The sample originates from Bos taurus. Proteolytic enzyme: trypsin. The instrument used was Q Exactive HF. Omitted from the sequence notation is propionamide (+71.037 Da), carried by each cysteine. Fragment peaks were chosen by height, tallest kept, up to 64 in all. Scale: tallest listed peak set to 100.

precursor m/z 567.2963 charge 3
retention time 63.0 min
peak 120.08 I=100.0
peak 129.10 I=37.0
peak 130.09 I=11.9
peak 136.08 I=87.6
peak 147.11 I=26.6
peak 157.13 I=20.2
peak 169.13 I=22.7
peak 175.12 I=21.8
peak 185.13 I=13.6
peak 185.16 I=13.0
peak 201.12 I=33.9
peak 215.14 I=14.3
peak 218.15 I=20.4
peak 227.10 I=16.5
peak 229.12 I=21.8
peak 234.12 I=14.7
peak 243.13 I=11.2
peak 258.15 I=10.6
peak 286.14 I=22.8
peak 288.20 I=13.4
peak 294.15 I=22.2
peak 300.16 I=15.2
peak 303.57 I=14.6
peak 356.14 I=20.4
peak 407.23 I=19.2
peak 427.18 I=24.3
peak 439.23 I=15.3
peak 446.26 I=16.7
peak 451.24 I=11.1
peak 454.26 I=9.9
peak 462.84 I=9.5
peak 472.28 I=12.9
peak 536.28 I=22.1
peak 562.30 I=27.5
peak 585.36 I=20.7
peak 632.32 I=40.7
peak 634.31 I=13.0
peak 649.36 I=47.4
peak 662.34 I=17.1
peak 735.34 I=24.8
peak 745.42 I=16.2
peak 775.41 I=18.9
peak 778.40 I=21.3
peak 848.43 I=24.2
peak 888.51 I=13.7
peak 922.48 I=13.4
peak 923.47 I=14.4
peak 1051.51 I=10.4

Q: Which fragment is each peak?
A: {"y_1 +K": 147.11, "y_2 +M[+15.9949]": 294.15, "y_3 +L": 407.23, "y_4 +E": 536.28, "y_5 +I": 649.36, "y_6 +E": 778.40, "b_5": 562.30, "b_7 +VN": 775.41, "b_8 +F": 922.48, "b_9 +E": 1051.51, "y_1-H2O": 129.10, "y_1-NH3": 130.09, "y_4-CH4SO": 472.28, "y_5-CH4SO": 585.36, "y_5-NH3": 632.32, "immonium F": 120.08}

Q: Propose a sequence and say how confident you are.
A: LPHDVVNFEIELM[+15.9949]K (99%)

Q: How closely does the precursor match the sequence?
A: Calculated m/z: 567.2956; error: +1.2 ppm.

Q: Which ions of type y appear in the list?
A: y1, y2, y3, y4, y5 and y6.

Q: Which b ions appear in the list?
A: b5, b7, b8 and b9.

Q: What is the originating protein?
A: Dihydropyrimidine dehydrogenase [NADP(+)] (DPYD, F1N549), residues 236 to 249.